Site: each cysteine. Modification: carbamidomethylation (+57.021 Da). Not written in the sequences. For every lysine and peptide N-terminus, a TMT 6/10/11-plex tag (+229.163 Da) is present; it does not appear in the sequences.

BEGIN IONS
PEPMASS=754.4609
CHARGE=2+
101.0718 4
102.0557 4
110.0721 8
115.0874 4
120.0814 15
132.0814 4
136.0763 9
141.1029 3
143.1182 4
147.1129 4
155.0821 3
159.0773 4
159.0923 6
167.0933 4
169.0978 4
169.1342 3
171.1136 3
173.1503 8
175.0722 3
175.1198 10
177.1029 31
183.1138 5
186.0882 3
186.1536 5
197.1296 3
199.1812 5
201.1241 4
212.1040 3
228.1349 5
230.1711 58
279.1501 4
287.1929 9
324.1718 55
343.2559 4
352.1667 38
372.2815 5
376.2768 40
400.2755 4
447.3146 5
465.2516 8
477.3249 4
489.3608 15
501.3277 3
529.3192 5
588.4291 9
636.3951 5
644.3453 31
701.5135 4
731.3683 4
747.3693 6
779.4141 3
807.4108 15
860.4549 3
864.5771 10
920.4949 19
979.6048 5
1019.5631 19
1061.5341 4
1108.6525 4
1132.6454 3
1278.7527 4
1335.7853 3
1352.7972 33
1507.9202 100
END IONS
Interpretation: GIEDYLVIK - almost certain
Mods: only the fixed ones | Elemental formula: C65[13C]8H120N12[15N]2O19 | Error: +0.6 ppm | Intensity explained: 52% | Cleavages seen: 8 of 8 | From protein: NADP-dependent succinate-semialdehyde dehydrogenase I (gabD3, Q0K100) | Location: 467-475 | Organism: Cupriavidus necator | Cleavage: one end was not made by the enzyme | Stretches of unproven order: none
Peak identities: precursor 1507.9202, whole tag 230.1711, y1 376.2768, b4 644.3453, b6 920.4949, b7 1019.5631, b5 807.4108, y2 489.3608, y5 864.5771, y3 588.4291, b1 287.1929, Imm-Y 136.0763, b3 529.3192, a2 372.2815, y6 979.6048, b2 400.2755, Imm-E 102.0557, y4 701.5135, y7 1108.6525, a3 501.3277, a5 779.4141, b8 1132.6454

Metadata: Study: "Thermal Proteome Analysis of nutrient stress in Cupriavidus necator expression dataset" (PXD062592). The sample comes from Cupriavidus necator H16. Sample details: strain: H16; material: cells. Protein cleavage by trypsin. What were the spectra measured on? Q Exactive. Note that fragments of known charge are reported as if singly charged.